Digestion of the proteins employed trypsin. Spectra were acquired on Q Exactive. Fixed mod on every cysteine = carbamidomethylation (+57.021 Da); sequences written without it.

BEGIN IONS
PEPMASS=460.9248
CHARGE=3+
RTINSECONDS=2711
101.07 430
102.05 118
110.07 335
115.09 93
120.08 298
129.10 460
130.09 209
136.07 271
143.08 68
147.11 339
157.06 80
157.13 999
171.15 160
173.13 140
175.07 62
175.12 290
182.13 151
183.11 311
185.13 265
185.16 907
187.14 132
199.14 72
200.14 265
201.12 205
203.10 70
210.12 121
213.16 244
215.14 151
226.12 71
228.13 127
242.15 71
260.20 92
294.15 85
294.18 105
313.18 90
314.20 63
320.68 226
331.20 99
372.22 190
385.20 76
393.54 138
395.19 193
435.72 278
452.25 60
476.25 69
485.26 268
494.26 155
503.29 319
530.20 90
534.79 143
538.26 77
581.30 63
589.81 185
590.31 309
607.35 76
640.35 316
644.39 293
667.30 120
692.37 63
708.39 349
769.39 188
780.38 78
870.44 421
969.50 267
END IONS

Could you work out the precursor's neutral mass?
With 1.00728 as the proton mass, (m/z − 1.00728) × 3 = 1379.753 Da.

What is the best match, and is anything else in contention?
ALQVVTEHSQLR 0.99

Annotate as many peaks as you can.
m/z 175.12: y1
m/z 503.29: y4
m/z 640.35: y5
m/z 320.68: y5^2
m/z 769.39: y6
m/z 385.20: y6^2
m/z 870.44: y7
m/z 435.72: y7^2
m/z 969.50: y8
m/z 485.26: y8^2
m/z 534.79: y9^2
m/z 185.13: b2
m/z 313.18: b3
m/z 476.25: y8-H2O^2
m/z 589.81: y10-H2O^2
m/z 590.31: y10-NH3^2
m/z 157.13: a2
m/z 101.07: Imm-Q
m/z 102.05: Imm-E
m/z 110.07: Imm-H

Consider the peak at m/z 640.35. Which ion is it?
The ion observed at m/z 640.35 is y5. It represents the last 5 residues (HSQLR), charge 1+.

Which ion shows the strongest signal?
The ion at m/z 157.13 is a2, corresponding to the first 2 residues (AL), charge 1+, minus CO.

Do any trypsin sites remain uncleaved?
Zero.

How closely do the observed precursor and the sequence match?
Error in ppm: +0.3 (calculated m/z 460.9246).